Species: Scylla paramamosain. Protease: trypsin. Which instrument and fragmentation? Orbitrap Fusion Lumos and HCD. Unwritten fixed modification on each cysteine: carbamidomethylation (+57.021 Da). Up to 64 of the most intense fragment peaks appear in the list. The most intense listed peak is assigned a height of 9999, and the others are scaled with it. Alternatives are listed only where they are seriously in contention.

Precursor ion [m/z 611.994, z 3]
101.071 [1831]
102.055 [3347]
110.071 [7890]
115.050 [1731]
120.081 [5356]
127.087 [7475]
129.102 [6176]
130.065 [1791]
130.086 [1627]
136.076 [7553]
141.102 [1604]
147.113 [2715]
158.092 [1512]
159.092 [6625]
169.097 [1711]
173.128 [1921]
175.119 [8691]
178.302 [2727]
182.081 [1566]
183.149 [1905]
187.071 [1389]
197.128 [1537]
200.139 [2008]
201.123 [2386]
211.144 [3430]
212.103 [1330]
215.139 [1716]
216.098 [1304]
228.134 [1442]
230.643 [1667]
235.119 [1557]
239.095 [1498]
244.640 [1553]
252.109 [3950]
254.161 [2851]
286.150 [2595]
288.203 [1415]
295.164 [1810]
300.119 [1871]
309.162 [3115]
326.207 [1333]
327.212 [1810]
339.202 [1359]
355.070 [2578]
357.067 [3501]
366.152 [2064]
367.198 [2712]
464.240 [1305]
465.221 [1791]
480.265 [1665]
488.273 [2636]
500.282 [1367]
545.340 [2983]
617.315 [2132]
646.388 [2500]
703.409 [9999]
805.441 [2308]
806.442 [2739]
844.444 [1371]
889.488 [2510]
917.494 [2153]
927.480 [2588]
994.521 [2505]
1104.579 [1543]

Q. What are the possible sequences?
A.
* PRPHELGGTWGTGTIVR: firm

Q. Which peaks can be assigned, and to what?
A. 102.055 = E immonium, 110.071 = H immonium, 158.092 = y1-NH3+, 159.092 = W immonium, 175.119 = y1+, 216.098 = internal GGT, 228.134 = internal LGG, 244.640 = b4++, 254.161 = b2+, 309.162 = b5++, 464.240 = b9-H2O++, 488.273 = b4+, 545.340 = y5+, 617.315 = b5+, 646.388 = y6+, 703.409 = y7+, 844.444 = b8+, 889.488 = y8+, 917.494 = precursor++, 927.480 = b9-H2O+, 1104.579 = y11+

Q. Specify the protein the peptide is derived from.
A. Chitin-binding type-4 domain-containing protein (O3P69_002488, A0AAW0UNA1), residues 71 to 87.

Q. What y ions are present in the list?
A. y1, y5, y6, y7, y8 and y11.